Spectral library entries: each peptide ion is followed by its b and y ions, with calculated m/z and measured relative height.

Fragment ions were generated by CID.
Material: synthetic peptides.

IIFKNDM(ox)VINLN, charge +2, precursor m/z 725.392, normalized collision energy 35
mz[227.175]=5 "b2"
mz[246.145]=4 "y2"
mz[360.188]=13 "y3"
mz[374.244]=5 "b3"
mz[439.726]=2 "b7²⁺"
mz[473.272]=8 "y4"
mz[489.260]=2 "b8²⁺"
mz[502.339]=3 "b4"
mz[545.802]=8 "b9²⁺"
mz[572.340]=4 "y5"
mz[602.823]=66 "b10²⁺"
mz[612.308]=13 "y10²⁺"
mz[616.382]=3 "b5"
mz[659.365]=100 "b11²⁺"
mz[731.409]=1 "b6"
mz[878.444]=7 "b7"
mz[948.445]=3 "y8"
mz[977.512]=27 "b8"
mz[1076.541]=2 "y9"
mz[1090.597]=66 "b9"
mz[1204.639]=10 "b10"
mz[1223.609]=6 "y10"

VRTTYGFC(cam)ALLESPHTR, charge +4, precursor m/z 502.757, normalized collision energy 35
mz[170.764]=1 "y4³⁺"
mz[175.119]=3 "y1"
mz[229.640]=2 "b4²⁺"
mz[255.643]=2 "y4²⁺"
mz[256.177]=2 "b2"
mz[276.167]=3 "y2"
mz[280.484]=1 "y7³⁺"
mz[299.159]=9 "y5²⁺"
mz[311.171]=2 "b5²⁺"
mz[318.179]=4 "y8³⁺"
mz[339.682]=4 "b6²⁺"
mz[341.858]=5 "y9³⁺"
mz[357.224]=3 "b3"
mz[363.680]=14 "y6²⁺"
mz[395.201]=44 "y10³⁺"
mz[413.226]=35 "y3"
mz[420.222]=70 "y7²⁺"
mz[444.224]=26 "y11³⁺"
mz[458.272]=11 "b4"
mz[463.231]=19 "y12³⁺"
mz[476.764]=73 "y8²⁺"
mz[493.232]=68 "b8²⁺"
mz[510.278]=9 "y4"
mz[512.283]=52 "y9²⁺"
mz[517.586]=3 "y13³⁺"
mz[528.750]=14 "b9²⁺"
mz[551.268]=4 "y14³⁺"
mz[578.287]=2 "b15³⁺"
mz[584.951]=8 "y15³⁺"
mz[585.292]=29 "b10²⁺"
mz[592.298]=100 "y10²⁺"
mz[597.310]=10 "y5"
mz[611.970]=2 "b16³⁺"
mz[621.336]=9 "b5"
mz[636.984]=4 "y16³⁺"
mz[641.834]=7 "b11²⁺"
mz[665.832]=9 "y11²⁺"
mz[678.357]=12 "b6"
mz[694.343]=15 "y12²⁺"
mz[706.356]=6 "b12²⁺"
mz[726.353]=11 "y6"
mz[749.872]=1 "b13²⁺"
mz[775.875]=3 "y13²⁺"
mz[825.425]=11 "b7"
mz[826.398]=6 "y14²⁺"
mz[839.437]=5 "y7"
mz[985.456]=2 "b8"
mz[1056.493]=1 "b9"

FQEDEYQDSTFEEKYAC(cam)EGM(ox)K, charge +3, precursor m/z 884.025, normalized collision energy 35
mz[276.134]=3 "b2"
mz[405.177]=2 "b3"
mz[501.723]=1 "y8²⁺"
mz[520.204]=2 "b4"
mz[566.244]=1 "y9²⁺"
mz[630.765]=1 "y10²⁺"
mz[640.243]=2 "y5"
mz[649.246]=2 "b5"
mz[704.300]=2 "y11²⁺"
mz[711.280]=3 "y6"
mz[754.823]=1 "y12²⁺"
mz[798.339]=6 "y13²⁺"
mz[812.310]=2 "b6"
mz[855.853]=21 "y14²⁺"
mz[874.343]=15 "y7"
mz[919.882]=10 "y15²⁺"
mz[940.368]=1 "b7"
mz[1001.414]=22 "y16²⁺"
mz[1002.438]=2 "y8"
mz[1055.395]=1 "b8"
mz[1065.935]=14 "y17²⁺"
mz[1123.449]=31 "y18²⁺"
mz[1178.963]=19 "b19²⁺"
mz[1187.970]=100 "y19²⁺"
mz[1243.475]=5 "b10"
mz[1251.999]=2 "y20²⁺"